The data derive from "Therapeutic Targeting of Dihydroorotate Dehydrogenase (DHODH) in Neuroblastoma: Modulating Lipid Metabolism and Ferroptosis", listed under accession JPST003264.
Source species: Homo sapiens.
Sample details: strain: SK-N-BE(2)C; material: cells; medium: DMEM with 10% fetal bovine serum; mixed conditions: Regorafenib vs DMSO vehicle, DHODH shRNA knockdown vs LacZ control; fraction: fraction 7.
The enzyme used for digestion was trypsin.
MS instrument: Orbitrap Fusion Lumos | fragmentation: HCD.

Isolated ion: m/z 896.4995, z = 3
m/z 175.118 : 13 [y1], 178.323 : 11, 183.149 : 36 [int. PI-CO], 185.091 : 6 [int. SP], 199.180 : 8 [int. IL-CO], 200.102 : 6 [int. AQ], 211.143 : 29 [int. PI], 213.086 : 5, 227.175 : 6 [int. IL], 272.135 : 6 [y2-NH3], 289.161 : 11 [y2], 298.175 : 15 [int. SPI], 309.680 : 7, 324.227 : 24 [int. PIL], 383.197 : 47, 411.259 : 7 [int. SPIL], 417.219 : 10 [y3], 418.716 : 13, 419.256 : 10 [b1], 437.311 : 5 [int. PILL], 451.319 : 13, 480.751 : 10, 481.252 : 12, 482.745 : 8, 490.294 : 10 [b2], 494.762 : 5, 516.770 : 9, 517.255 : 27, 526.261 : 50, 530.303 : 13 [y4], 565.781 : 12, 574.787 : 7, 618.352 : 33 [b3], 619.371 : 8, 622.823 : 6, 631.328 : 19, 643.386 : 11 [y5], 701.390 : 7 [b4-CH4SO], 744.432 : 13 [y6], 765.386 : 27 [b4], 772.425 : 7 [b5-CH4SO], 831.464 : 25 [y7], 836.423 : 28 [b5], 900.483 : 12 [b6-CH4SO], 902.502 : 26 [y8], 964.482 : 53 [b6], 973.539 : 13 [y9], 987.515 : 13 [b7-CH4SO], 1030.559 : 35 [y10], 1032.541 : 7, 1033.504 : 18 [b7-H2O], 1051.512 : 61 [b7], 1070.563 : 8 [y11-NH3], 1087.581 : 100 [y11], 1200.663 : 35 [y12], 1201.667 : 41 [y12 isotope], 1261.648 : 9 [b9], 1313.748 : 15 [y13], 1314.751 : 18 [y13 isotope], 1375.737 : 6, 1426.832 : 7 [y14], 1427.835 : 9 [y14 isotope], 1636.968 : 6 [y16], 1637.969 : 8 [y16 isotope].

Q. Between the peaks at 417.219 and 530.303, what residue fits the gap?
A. Observed difference: 113.084. Matching residue: leucine or isoleucine (L/I). Residue mass: 113.084.

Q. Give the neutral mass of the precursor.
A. The m/z less the proton mass (1.00728), all multiplied by 3, is 2686.477 Da.

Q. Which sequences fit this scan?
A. [TMTpro]-NAQM[Oxidation]AQSPILLLGGAASTLLQNR, probability 99%

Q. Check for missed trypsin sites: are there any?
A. Zero.

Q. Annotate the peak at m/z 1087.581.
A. The peak at m/z 1087.581 comes from y11, that is, the last 11 residues (GGAASTLLQNR), charge 1+.